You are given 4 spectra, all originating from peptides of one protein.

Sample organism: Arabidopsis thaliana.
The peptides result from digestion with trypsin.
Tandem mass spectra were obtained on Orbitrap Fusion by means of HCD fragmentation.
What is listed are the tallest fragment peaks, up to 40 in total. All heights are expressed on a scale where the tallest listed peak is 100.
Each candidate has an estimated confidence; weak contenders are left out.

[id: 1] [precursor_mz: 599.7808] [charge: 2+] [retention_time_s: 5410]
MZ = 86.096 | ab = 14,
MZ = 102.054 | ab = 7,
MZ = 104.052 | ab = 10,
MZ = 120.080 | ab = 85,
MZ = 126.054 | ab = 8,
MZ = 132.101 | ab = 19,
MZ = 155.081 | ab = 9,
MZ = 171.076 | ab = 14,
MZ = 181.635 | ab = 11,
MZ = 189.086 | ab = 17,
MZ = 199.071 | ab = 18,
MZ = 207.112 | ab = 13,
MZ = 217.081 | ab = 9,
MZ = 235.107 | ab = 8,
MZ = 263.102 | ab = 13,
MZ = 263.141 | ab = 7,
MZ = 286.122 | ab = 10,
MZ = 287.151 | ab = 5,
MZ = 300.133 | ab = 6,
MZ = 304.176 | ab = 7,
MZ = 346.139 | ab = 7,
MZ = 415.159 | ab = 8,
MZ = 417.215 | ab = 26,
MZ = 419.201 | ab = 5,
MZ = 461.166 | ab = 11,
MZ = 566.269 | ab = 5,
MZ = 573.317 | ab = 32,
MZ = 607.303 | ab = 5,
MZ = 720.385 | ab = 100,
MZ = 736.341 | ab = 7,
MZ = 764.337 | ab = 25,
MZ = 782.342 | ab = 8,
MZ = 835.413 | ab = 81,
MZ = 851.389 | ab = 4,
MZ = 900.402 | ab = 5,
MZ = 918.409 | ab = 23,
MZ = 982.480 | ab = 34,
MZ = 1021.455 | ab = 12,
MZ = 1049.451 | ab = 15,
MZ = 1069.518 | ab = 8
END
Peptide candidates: {"ESFDFRPGMI": "99%"}
Ion assignments:
imm(L/I)	86.10
a1	102.05
imm(M)	104.05
imm(F)	120.08
y1	132.10
internal-PG	155.08
a2	189.09
b2-H2O	199.07
internal-SF-CO	207.11
b2	217.08
internal-SF	235.11
internal-FD	263.10
y2	263.14
internal-PGM	286.12
internal-FR	304.18
b3-H2O	346.14
y4	417.22
internal-DFR	419.20
b4-H2O	461.17
internal-FDFR	566.27
y5	573.32
y6	720.39
b6-H2O	764.34
b6	782.34
y7	835.41
b8-H2O	918.41
y8	982.48
b9-H2O	1049.45
y9	1069.52

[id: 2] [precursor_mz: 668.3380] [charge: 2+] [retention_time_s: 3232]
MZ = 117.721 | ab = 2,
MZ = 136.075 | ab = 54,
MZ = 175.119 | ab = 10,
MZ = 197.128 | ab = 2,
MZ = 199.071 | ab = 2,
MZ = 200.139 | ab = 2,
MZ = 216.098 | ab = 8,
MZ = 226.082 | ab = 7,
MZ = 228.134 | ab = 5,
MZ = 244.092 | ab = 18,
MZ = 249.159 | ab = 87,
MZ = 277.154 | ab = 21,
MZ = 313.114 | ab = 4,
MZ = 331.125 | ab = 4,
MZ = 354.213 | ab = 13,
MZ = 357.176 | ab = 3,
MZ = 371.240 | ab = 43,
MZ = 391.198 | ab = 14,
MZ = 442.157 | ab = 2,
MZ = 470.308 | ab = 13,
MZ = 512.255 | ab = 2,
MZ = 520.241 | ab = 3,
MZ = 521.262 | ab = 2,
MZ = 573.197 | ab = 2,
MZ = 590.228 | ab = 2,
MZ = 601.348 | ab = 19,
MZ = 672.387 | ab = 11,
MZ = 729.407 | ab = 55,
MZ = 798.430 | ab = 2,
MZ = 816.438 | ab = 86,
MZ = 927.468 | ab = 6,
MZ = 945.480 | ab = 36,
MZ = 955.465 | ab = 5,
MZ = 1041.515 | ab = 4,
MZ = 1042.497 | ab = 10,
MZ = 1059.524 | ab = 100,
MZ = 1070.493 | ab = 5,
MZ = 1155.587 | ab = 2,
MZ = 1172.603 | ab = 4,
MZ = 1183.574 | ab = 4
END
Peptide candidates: {"YINESGAMVPVR": "99%"}
Ion assignments:
imm(Y)	136.08
y1	175.12
internal-VP	197.13
internal-IN-CO	200.14
internal-SGA	216.10
internal-NE-H2O	226.08
internal-IN	228.13
internal-NE	244.09
a2	249.16
b2	277.15
internal-NES-H2O	313.11
internal-NES	331.13
y3-NH3	354.21
internal-INE	357.18
y3	371.24
b3	391.20
y4	470.31
b4	520.24
y10-H2O^2+	521.26
y5	601.35
y6	672.39
y7	729.41
y8-H2O	798.43
y8	816.44
y9-H2O	927.47
y9	945.48
y10-H2O	1041.52
y10-NH3	1042.50
y10	1059.52
y11-NH3	1155.59
y11	1172.60

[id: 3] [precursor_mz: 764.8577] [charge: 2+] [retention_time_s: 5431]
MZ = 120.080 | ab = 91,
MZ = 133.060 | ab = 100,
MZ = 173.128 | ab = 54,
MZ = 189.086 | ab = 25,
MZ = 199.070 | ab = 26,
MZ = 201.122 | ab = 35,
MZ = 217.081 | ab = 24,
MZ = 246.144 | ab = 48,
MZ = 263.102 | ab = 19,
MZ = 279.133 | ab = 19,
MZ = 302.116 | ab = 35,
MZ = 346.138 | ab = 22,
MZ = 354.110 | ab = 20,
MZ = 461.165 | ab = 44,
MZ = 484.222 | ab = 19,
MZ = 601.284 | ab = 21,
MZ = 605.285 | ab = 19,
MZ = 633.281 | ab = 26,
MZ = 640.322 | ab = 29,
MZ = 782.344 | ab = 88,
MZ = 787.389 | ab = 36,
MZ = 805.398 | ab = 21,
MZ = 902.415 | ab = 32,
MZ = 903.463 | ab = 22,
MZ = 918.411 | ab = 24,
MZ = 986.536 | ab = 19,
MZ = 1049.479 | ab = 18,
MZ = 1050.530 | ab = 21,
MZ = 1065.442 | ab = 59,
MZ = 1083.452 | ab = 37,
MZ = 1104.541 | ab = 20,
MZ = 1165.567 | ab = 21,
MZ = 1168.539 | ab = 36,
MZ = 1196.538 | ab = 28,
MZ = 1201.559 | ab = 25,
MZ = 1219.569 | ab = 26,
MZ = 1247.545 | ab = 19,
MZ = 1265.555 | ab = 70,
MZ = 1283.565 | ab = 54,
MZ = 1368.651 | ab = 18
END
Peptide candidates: {"ESFDFRPGM(ox)ISIN": "99%"}
Ion assignments:
imm(F)	120.08
y1	133.06
internal-IS-CO	173.13
a2	189.09
b2-H2O	199.07
internal-IS	201.12
b2	217.08
y2	246.14
internal-FD	263.10
internal-PGM(ox)	302.12
b3-H2O	346.14
b4-H2O	461.17
y6-NH3	633.28
b6	782.34
y8	903.46
b8-H2O	918.41
y9-CH4SO	986.54
y9	1050.53
b9-H2O	1065.44
b9	1083.45
y10	1165.57
a10	1168.54
b10	1196.54
b11-CH4SO	1219.57
b11-H2O	1265.56
b11	1283.57

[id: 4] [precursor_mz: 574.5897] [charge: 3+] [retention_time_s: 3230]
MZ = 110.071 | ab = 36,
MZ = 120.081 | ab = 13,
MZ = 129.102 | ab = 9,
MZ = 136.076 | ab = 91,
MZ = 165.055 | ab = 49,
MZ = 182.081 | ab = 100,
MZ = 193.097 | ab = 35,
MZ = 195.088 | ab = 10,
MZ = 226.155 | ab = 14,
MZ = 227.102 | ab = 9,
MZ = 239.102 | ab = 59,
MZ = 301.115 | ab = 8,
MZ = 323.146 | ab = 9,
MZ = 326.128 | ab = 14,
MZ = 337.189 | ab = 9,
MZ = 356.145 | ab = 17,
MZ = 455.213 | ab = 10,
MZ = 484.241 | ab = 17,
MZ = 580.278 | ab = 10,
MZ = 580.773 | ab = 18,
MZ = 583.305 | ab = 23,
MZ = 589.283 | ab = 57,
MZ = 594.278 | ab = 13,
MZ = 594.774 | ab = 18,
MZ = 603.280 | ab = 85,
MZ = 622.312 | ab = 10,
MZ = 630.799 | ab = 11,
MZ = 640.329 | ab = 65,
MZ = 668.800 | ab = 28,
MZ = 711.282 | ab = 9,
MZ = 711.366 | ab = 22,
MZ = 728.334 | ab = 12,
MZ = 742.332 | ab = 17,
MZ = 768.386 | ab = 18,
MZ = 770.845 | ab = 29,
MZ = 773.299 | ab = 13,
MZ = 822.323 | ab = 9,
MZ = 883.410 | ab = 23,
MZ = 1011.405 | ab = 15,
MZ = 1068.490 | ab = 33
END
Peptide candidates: {"KPEEVGAGDQGHMFGY": "99%"}
Ion assignments:
imm(H)	110.07
imm(F)	120.08
imm(Y)	136.08
y1	182.08
internal-GH	195.09
b2	226.16
internal-PE	227.10
y2	239.10
internal-GDQ	301.12
internal-QGH	323.15
internal-GHM	326.13
b3-H2O	337.19
y6^2+	356.15
internal-PEEV	455.21
b4	484.24
b5	583.31
b12-H2O^2+	594.28
b12-NH3^2+	594.77
b12^2+	603.28
b6-H2O	622.31
b6	640.33
b13^2+	668.80
y6	711.28
b7	711.37
b14^2+	742.33
b8	768.39
b15^2+	770.85
y7-NH3	822.32
b9	883.41
y9	1011.41
b11	1068.49

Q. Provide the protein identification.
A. S-adenosylmethionine synthase 4 (METK4, Q9LUT2).

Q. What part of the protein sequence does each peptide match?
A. KPEEVGAGDQGHMFGY (114-129), YINESGAMVPVR (176-187), ESFDFRPGMI (339-348), ESFDFRPGMISIN (339-351).

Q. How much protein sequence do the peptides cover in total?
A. 41 of 393 residues; coverage 10%.